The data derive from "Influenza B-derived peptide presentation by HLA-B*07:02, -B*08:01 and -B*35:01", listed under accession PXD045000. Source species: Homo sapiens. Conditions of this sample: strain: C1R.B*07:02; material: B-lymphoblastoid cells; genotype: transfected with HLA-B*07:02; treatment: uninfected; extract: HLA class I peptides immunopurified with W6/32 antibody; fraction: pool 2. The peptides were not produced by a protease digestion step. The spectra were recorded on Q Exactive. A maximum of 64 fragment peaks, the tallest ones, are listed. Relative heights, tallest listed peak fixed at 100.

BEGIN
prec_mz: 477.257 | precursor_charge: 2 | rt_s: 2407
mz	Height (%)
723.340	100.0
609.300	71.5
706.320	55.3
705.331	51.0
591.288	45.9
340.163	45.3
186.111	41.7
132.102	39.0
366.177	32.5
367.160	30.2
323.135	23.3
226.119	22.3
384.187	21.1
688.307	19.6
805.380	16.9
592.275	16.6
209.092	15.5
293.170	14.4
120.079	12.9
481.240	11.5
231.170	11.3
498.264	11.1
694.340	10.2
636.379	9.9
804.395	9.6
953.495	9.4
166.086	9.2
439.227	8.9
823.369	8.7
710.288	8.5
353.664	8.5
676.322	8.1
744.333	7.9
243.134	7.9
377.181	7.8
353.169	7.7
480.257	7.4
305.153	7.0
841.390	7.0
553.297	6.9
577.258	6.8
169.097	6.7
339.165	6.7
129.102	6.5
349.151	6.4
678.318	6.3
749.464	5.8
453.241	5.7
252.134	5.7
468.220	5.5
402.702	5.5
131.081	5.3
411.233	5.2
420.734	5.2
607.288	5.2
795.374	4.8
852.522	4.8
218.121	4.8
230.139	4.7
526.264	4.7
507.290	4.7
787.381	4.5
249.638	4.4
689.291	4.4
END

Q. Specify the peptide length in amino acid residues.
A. Number of residues: 9.

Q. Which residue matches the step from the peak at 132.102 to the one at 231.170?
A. The observed gap, 99.068, agrees with the residue mass of valine (V), 99.068.

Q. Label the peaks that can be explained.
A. y1 +L = 132.102 | y2 +V = 231.170 | b2 +QP = 226.119 | b4 +AS = 384.187 | b5 +P = 481.240 | b6 +Q = 609.300 | b7 +N = 723.340 | y5-NH3 = 553.297 | b2-NH3 = 209.092 | b4-H2O = 366.177 | b4-NH3 = 367.160 | b6-H2O = 591.288 | b6-NH3 = 592.275 | b7-H2O = 705.331 | b7-NH3 = 706.320 | b8-H2O = 804.395 | b8-NH3 = 805.380 | internal-PA = 169.097 | internal-PQN = 340.163 | internal-PQNV = 439.227

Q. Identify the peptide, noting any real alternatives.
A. QPASPQNVL
Est. probability: 99%
Alternative assignments: none

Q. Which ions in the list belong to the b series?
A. b2, b4, b5, b6 and b7.

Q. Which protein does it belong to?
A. Ubiquitin-protein ligase E3B (UBE3B, Q7Z3V4), residues 416 to 424.

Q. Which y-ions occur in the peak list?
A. y1 and y2.

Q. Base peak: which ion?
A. mz=723.340; ion=b7; description=the first 7 residues (QPASPQN), charge 1+